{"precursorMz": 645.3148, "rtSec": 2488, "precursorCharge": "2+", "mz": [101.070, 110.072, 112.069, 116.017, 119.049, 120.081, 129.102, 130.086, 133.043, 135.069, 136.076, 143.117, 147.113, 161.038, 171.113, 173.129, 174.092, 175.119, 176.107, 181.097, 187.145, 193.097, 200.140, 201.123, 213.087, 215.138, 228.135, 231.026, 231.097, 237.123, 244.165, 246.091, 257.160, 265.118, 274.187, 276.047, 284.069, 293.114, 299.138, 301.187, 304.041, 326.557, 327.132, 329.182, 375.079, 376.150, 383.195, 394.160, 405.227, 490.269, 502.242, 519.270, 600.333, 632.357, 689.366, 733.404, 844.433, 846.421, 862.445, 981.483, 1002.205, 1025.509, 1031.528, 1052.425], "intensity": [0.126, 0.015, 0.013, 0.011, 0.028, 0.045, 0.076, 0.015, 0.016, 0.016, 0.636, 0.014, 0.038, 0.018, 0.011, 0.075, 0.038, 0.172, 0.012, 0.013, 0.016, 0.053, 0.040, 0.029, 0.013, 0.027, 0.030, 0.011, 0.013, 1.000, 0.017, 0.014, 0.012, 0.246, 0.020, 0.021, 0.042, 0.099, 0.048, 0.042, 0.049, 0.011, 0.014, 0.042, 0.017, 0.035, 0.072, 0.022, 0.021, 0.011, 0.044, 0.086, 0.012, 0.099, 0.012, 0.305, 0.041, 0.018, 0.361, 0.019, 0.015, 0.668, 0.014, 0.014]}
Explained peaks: 175.119 -> y1 +R | 274.187 -> y2 +V | 405.227 -> y3 +M | 519.270 -> y4 +N | 632.357 -> y5 +I | 733.404 -> y6 +T | 862.445 -> y7 +E | 1025.509 -> y8 +Y | 265.118 -> b2 +TY | 257.160 -> y2-NH3 | 502.242 -> y4-NH3 | 844.433 -> y7-H2O | 237.123 -> a2 | 187.145 -> int. TI-CO | 200.140 -> int. IN-CO | 213.087 -> int. ET-H2O | 215.138 -> int. TI | 228.135 -> int. IN | 231.097 -> int. ET | 246.091 -> int. NM | 293.114 -> int. YE | 299.138 -> int. YY-CO | 327.132 -> int. YY | 329.182 -> int. TIN | 376.150 -> int. YET-H2O | 394.160 -> int. YET | 136.076 -> imm. Y
Interpretation: TYYETINMVR (0.99)
Monoisotopic mass: 1288.6122 Da | Mass error: +2.2 ppm | Share of listed intensity explained: 80% | Bond coverage: 8 of 9 | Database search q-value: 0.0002 | Measured neutral mass: 1288.615 Da

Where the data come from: Sample details: organism: Treponema pedis; material: cell pellet. Digest: trypsin. Which instrument? Q Exactive.